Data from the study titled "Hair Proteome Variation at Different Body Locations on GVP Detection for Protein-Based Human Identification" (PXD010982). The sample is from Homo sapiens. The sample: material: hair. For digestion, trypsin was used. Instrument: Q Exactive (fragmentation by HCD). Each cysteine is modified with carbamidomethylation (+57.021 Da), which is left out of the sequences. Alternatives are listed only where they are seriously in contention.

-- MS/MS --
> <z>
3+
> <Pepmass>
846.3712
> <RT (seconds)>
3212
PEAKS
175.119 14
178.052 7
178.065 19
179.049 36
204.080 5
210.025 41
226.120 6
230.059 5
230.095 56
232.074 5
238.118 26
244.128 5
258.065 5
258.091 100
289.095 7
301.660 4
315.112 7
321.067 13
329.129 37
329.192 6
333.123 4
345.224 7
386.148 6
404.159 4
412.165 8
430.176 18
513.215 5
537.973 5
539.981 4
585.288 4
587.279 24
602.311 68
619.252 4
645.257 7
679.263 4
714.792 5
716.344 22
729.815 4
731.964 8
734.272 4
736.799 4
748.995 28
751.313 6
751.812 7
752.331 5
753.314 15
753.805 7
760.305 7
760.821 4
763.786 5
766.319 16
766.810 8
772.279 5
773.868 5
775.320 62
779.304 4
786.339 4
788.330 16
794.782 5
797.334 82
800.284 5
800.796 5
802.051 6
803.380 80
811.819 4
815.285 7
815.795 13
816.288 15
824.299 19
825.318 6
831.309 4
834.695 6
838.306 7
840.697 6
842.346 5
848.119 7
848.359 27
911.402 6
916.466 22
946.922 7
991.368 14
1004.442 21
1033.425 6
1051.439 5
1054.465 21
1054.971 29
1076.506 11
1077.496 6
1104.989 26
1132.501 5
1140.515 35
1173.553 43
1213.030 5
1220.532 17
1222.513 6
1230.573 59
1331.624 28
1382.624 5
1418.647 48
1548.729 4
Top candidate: PCATTNACDKSTGPCISNPCGLR
ID confidence: 0.99
Other contenders: nothing close
Monoisotopic mass: 2536.0927 Da
Share of listed intensity explained: 55%
Protein match: Keratin, type I cuticular Ha3-I (KRT33A, O76009)
Taxon: Homo sapiens
Order taken from the database: T5-N6, C8-D9, P19-C20, G21-L22
Labelled peaks:
y1	175.12
y3	345.22
y5	602.31
y5^2+	301.66
y6	716.34
y7	803.38
y8	916.47
y9	1076.51
y10	1173.55
y10^2+	587.28
y11	1230.57
y12	1331.62
y13	1418.65
y14^2+	773.87
y16^2+	911.40
y17^2+	946.92
y19^2+	1054.47
y20^2+	1104.99
y21^2+	1140.52
y22^2+	1220.53
b2	258.09
b3	329.13
b4	430.18
b6	645.26
b9	991.37
y5-NH3	585.29
b4-H2O	412.17
b5-H2O	513.22
a2	230.10
prec-NH3^3+	840.70
internal-CA-CO	204.08
internal-CA	232.07
internal-DK	244.13
internal-GPC	315.11
internal-CAT	333.12
internal-CDK	404.16
y19^2+ M+1	1054.97